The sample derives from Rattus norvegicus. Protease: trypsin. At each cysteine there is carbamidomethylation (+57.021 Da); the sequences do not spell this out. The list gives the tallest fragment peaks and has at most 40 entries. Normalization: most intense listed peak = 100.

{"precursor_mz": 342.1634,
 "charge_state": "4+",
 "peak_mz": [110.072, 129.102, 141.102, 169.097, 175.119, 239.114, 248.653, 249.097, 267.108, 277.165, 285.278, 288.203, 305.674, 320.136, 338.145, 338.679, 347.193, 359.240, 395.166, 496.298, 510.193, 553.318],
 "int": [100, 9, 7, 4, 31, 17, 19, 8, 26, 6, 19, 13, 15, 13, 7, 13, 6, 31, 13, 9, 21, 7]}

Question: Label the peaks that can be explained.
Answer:
175.119	y1 +R
288.203	y2 +I
359.240	y3 +A
496.298	y4 +H
248.653	y4++
553.318	y5 +G
277.165	y5++
305.674	y6++ +G
267.108	b2 +HE
338.145	b3 +A
395.166	b4 +G
510.193	b5 +D
249.097	b2-H2O
320.136	b3-H2O
239.114	a2
110.072	Imm-H

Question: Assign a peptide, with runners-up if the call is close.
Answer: HEAGDVM(+15.99)GGHAIR
Confidence: very high, 99%